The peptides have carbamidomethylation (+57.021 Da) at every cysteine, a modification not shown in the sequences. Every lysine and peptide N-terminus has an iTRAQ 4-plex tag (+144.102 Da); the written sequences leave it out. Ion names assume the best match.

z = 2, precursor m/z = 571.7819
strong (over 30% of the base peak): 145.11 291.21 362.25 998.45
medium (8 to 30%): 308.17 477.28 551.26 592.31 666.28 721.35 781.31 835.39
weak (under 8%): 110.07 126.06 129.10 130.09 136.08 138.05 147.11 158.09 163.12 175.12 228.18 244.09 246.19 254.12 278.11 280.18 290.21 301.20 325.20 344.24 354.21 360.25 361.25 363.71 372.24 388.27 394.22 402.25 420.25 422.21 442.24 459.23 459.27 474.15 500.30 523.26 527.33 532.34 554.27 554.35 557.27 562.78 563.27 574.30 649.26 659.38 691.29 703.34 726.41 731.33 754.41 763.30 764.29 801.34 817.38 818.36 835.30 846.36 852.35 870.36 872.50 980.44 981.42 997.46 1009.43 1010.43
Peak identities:
- y_1 +K, 291.21
- y_2 +A, 362.25
- y_3 +D, 477.28
- y_4 +D, 592.31
- y_5 +E, 721.35
- y_6 +N, 835.39
- b_1 +Y, 308.17
- b_2 +N, 422.21
- b_3 +E, 551.26
- b_4 +D, 666.28
- b_5 +D, 781.31
- b_6 +A, 852.35
- y_2-H2O, 344.24
- y_3-H2O, 459.27
- y_4-H2O, 574.30
- y_5-H2O, 703.34
- y_6-H2O, 817.38
- y_6-NH3, 818.36
- b_4-NH3, 649.26
- b_5-H2O, 763.30
- b_5-NH3, 764.29
- a_1, 280.18
- a_2, 394.22
- a_3, 523.26
- precursor-H2O++, 562.78
- precursor-NH3++, 563.27
- int NE, 244.09
- int NEDD, 474.15
- imm Y, 136.08
- cleaved tag, 145.11
First choice: YNEDDAK
Confidence: 0.99
Modifications: only the fixed ones
Elemental formula: C43[13C]6H75N11[15N]2O18
Calculated mass: 1141.5495 Da
Mass error: -0.2 ppm
Share of listed intensity explained: 71%
Bond coverage: 6 of 6
Protein match: E3 ubiquitin-protein ligase ARIH1 (Arih1, Q9Z1K5)
Organism: Mus musculus
Precursor neutral mass: 1141.549 Da

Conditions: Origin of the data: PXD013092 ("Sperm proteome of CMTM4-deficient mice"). The sample material stems from Mus musculus. Sample details: material: sperm; itraq mix: Cmtm4 knockout and wild type. enzyme=trypsin. Instrument of acquisition: Q Exactive.